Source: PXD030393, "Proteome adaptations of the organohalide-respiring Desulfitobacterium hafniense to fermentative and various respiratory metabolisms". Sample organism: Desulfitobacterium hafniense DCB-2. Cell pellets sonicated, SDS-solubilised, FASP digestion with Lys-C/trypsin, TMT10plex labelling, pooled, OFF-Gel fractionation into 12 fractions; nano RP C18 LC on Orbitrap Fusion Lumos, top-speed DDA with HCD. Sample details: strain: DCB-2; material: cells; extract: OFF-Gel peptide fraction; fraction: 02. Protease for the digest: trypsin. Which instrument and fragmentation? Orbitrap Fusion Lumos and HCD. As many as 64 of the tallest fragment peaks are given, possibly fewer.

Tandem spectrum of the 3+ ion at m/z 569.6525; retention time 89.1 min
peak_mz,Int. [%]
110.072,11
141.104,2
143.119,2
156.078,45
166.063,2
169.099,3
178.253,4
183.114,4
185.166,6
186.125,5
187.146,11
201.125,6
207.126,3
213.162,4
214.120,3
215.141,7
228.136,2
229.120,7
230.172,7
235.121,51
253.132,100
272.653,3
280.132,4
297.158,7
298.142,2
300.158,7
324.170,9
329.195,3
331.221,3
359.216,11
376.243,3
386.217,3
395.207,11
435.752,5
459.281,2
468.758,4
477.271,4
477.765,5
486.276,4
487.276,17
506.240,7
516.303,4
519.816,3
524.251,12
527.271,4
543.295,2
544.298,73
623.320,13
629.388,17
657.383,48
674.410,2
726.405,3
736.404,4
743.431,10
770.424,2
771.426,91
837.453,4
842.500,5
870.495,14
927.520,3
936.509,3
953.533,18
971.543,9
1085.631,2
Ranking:
- [TMT6plex]-EQGLNVTLVEAAPH [99%]
Calculated mass: 1705.9202 Da | Precursor mass error: +9.1 ppm | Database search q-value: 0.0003 | Organism: Desulfitobacterium hafniense | Measured neutral mass: 1705.936 Da | Peptide ends: one end was not made by the enzyme
Peak assignments: 156.078 [y(1)] | 253.132 [y(2)] | 324.170 [y(3)] | 395.207 [y(4)] | 524.251 [y(5)] | 623.320 [y(6)] | 736.404 [y(7)] | 837.453 [y(8)] | 359.216 [b(1)] | 487.276 [b(2)] | 544.298 [b(3)] | 657.383 [b(4)] | 771.426 [b(5)] | 870.495 [b(6)] | 971.543 [b(7)] | 235.121 [y(2)-H2O] | 506.240 [y(5)-H2O] | 527.271 [b(3)-NH3] | 953.533 [b(7)-H2O] | 331.221 [a(1)] | 459.281 [a(2)] | 516.303 [a(3)] | 629.388 [a(4)] | 743.431 [a(5)] | 842.500 [a(6)] | 141.104 [int(AP-CO)] | 169.099 [int(AP)] | 183.114 [int(VT-H2O)] | 185.166 [int(LV-CO)] | 186.125 [int(NV-CO)] | 187.146 [int(TL-CO)] | 201.125 [int(VT)] | 213.162 [int(LV)] | 214.120 [int(NV)] | 215.141 [int(TL)] | 228.136 [int(LN)] | 229.120 [int(VE)] | 300.158 [int(VEA)] | 110.072 [H immonium] | 230.172 [intact tag]